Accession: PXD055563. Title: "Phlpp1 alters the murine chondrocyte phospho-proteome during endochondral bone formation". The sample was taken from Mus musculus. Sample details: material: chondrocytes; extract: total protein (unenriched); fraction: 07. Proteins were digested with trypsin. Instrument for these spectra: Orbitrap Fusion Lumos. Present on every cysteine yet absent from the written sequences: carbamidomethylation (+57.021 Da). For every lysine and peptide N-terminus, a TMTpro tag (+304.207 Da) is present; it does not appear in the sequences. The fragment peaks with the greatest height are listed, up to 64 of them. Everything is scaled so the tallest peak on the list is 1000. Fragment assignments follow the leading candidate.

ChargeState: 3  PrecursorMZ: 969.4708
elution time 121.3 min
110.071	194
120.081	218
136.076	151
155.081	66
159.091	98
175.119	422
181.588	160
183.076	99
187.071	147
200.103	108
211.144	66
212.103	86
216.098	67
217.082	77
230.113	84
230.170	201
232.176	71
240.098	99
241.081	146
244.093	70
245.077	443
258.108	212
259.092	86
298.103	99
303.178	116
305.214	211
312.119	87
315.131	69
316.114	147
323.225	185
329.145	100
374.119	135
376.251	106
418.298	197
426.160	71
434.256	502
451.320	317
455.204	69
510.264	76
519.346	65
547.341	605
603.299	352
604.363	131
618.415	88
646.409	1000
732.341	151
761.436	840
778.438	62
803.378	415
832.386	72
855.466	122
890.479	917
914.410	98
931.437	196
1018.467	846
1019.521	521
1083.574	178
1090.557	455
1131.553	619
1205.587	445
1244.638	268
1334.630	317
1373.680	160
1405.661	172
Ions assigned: 159.091 [Imm-W], 175.119 [y1], 187.071 [int AD], 200.103 [int AQ], 216.098 [int SQ], 217.082 [int DE-CO], 230.113 [int QE-CO], 240.098 [int QE-H2O], 241.081 [int EE-H2O], 244.093 [int EN], 245.077 [int DE], 258.108 [int QE], 259.092 [int EE], 298.103 [int EAD-H2O], 303.178 [y2], 305.214 [whole tag], 315.131 [int AEN], 316.114 [int EAD], 329.145 [int EAQ], 374.119 [int DEE], 434.256 [b1], 519.346 [a2], 547.341 [b2], 603.299 [y4], 618.415 [a3], 646.409 [b3], 732.341 [y5], 761.436 [b4], 803.378 [y6], 890.479 [b5], 914.410 [y7-NH3], 931.437 [y7], 1018.467 [y8], 1019.521 [b6], 1090.557 [b7], 1131.553 [y9], 1205.587 [b8], 1244.638 [y10], 1334.630 [b9], 1373.680 [y11], 1405.661 [b10]
Putative peptide: ELVDEEADEAQELLSQAENWQR - confident
Molecular formula: C117[13C]7H193N31[15N]2O47 | Monoisotopic mass: 2905.3902 Da | Matched intensity: 80% | Backbone bonds with an ion: 20 of 21 | Organism: Mus musculus